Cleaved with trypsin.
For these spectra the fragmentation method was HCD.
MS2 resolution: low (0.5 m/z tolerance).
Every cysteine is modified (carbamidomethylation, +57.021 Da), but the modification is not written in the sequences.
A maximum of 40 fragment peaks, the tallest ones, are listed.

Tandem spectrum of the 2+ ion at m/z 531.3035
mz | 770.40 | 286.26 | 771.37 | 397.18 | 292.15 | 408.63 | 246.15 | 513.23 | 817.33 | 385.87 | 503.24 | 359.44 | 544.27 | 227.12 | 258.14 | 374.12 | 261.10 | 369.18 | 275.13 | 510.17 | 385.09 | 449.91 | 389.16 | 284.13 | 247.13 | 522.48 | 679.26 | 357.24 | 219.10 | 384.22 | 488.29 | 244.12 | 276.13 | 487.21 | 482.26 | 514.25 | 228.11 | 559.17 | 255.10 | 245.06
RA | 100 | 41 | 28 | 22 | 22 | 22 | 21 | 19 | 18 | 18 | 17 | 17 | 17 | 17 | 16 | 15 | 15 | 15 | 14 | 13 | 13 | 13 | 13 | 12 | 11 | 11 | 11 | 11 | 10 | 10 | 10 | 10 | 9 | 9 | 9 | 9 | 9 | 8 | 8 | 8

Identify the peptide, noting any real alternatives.
YKPEGLINK
How sure: 99%

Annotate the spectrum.
244.12	y2-NH3 or y4++
261.10	y2
275.13	b2-NH3
292.15	b2
374.12	y3
385.87	y7++
389.16	b3
449.91	y8++
487.21	y4
522.48	parent-H2O++
544.27	y5
770.40	y7
771.37	y7 M+1

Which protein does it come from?
Probable chaperone CsaA (csaA, P37584), residues 54 to 62.

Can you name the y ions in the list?
y2, y3, y4, y5, y7 and y8.

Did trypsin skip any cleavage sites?
None.